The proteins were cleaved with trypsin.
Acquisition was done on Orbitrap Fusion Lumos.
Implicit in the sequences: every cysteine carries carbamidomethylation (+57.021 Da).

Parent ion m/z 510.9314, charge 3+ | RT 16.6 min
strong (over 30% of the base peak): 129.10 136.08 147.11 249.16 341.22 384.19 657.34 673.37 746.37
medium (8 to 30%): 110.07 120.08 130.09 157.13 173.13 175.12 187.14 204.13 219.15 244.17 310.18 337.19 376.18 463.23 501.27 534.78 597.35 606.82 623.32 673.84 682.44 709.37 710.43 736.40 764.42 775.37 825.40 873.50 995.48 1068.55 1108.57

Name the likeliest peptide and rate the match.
{"IATHILDYRDEGK": "90%"}

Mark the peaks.
147.11	y(1)
204.13	y(2)
384.19	y(6)^2
995.48	y(8)
1108.57	y(9)
623.32	y(10)^2
673.84	y(11)^2
764.42	b(7)
129.10	y(1)-H2O
130.09	y(1)-NH3
157.13	a(2)
110.07	Imm-H
136.08	Imm-Y

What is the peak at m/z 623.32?
The peak at m/z 623.32 is y(10)^2: the last 10 residues (HILDYRDEGK), charge 2+.

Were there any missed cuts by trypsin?
The missed-cleavage count is 1, with no cut after R9.

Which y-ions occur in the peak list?
y1, y2, y6, y8, y9, y10 and y11.